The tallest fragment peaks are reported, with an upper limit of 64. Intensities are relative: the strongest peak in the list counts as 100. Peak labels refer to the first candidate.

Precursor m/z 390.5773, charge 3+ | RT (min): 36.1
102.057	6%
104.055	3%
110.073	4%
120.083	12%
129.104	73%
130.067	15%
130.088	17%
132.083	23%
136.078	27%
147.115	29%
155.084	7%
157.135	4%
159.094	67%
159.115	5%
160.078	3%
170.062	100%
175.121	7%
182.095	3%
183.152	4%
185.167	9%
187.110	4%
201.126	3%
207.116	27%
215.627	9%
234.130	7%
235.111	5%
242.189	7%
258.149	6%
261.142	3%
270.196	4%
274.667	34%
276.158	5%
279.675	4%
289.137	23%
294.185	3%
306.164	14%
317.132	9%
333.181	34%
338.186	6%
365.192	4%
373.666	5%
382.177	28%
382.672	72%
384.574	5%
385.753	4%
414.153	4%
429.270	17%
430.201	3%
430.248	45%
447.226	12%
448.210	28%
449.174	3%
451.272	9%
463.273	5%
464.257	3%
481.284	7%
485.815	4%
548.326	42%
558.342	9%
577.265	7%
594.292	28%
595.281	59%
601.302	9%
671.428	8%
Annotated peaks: 175.12 = y1+; 182.10 = b2-H2O+; 207.12 = y4-NH3++; 215.63 = y4++; 279.68 = y5++; 384.57 = precursor-H2O+++; 385.75 = y7++; 429.27 = y8++; 430.25 = y4+; 481.28 = b5-H2O+; 485.82 = y9++; 558.34 = y5+; 671.43 = y6+
Proposed sequence: QALSVLKPTGR
Confidence: good
Also possible: nothing close
PTMs: none | Elemental formula: C51H92N16O15 | Calculated mass: 1168.6928 Da | Precursor error: +14.7 ppm | Intensity explained: 14% | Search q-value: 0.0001 | Measured neutral mass: 1168.710 Da

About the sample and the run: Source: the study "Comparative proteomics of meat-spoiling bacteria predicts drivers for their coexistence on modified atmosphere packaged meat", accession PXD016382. Sample conditions: material: bacterial cells; medium: meat simulation medium; time: exponential growth phase. The proteins underwent trypsin digestion. Spectra were recorded on Q Exactive HF-X using HCD fragmentation.